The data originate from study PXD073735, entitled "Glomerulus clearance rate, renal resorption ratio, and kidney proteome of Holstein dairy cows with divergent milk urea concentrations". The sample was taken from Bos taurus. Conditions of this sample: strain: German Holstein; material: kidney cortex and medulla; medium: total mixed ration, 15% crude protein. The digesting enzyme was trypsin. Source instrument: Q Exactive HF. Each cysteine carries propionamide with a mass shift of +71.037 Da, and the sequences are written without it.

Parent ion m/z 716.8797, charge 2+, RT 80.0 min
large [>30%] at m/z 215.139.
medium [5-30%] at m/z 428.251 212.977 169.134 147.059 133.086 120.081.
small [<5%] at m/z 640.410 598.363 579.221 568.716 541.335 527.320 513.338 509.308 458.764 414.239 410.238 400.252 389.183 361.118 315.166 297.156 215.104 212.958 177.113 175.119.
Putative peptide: LGGSLIVAFEGCPV [good]
Modified residues: only the fixed ones | Elemental formula: C65H105N15O19S | Theoretical neutral mass: 1431.7432 Da | Species: Bos taurus | Observed mass: 1431.745 Da | Order not fixed by the main ion series: L1-S4, V7-G11, P13-V14
Fragment matches: immonium F (120.081), y2 (215.139), b4-H2O (297.156), b4 (315.166), internal-EGC (361.118), y3 (389.183), b5-H2O (410.238), b5 (428.251), a6 (513.338), b6 (541.335)